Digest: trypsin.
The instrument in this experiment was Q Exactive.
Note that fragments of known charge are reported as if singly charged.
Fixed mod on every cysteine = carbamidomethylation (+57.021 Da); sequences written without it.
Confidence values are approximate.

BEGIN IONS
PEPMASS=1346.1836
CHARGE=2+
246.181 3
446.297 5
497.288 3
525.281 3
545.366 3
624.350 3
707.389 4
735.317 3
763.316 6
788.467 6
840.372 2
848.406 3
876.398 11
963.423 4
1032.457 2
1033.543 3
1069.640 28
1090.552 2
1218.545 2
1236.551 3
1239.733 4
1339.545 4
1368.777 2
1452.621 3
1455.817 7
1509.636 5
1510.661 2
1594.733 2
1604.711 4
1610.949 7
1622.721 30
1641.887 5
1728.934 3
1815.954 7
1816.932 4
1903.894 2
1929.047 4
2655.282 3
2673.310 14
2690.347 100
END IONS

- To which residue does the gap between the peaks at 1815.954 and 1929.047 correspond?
  The step is 113.093; leucine or isoleucine (L/I) has residue mass 113.084 and matches it.

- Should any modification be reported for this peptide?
  No modification to report.

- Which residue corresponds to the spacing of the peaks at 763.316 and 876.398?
  Gap: 113.082 | Match: leucine or isoleucine (L/I) | Residue mass: 113.084

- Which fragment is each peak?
  - y2, 246.181
- y4, 446.297
- PALGW internal, 525.281
- y5, 545.366
- PALGWV internal, 624.350
- a6, 735.317
- b6, 763.316
- y7, 788.467
- a7, 848.406
- b7, 876.398
- b8, 963.423
- b9-H2O, 1032.457
- y19++, 1033.543
- y10, 1069.640
- b10-H2O, 1218.545
- b10, 1236.551
- y12, 1239.733
- y13, 1368.777
- b12, 1452.621
- y14, 1455.817
- b13, 1509.636
- a14, 1594.733
- b14-H2O, 1604.711
- b14, 1622.721
- y15, 1641.887
- y16, 1728.934
- y17, 1815.954
- b17, 1903.894
- y18, 1929.047

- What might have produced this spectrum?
  SNYFNHLSSWSEGIPALGWVTVVK
Conf.: 0.99